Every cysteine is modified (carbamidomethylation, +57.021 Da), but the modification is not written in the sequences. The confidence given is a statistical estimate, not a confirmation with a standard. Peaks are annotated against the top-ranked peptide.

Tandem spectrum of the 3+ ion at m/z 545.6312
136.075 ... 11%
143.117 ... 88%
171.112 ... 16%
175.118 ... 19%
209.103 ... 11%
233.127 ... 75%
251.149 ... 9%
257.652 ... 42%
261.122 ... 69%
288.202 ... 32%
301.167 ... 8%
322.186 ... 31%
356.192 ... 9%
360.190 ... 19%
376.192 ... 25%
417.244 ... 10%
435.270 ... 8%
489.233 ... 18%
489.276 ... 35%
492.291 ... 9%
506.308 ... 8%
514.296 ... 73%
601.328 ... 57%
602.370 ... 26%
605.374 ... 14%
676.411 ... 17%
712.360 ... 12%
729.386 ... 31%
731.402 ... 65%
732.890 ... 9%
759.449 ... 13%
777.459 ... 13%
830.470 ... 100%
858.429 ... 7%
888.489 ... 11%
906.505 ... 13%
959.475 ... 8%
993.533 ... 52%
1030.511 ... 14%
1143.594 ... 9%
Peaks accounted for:
y1: 175.118
y2: 288.202
y3: 417.244
y4: 514.296
y4²⁺: 257.652
y5: 601.328
y5²⁺: 301.167
y6: 729.386
y7: 858.429
y8: 959.475
y9: 1030.511
y10: 1143.594
y13²⁺: 732.890
b2: 171.112
b5: 492.291
b6: 605.374
b7: 676.411
b8: 777.459
b9: 906.505
y6-NH3: 712.360
y6-H2O²⁺: 356.192
b8-H2O: 759.449
b9-H2O: 888.489
a2: 143.117
int(AH): 209.103
int(HL): 251.149
int(IAH): 322.186
int(IIAH): 435.270
Likeliest peptide: GIIAHLATEQSPELR
P(correct): 99%
Precursor error: -4.3 ppm
Bond coverage: 11 of 14
From protein: Uncharacterized protein (NVIE_027940, A0A060HUF9)
Residues: 30-44

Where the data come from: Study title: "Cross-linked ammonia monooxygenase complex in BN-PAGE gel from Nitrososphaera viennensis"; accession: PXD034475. The biological source of the sample is Nitrososphaera viennensis EN76. The sample: strain: EN76; material: membrane protein complex (ammonia monooxygenase band); treatment: DSSO cross-linking; medium: freshwater medium with ammonium chloride and pyruvate, continuous culture; extract: DDM membrane extract, BN-PAGE band 7. Digest: trypsin. Acquisition: HCD on Q Exactive HF.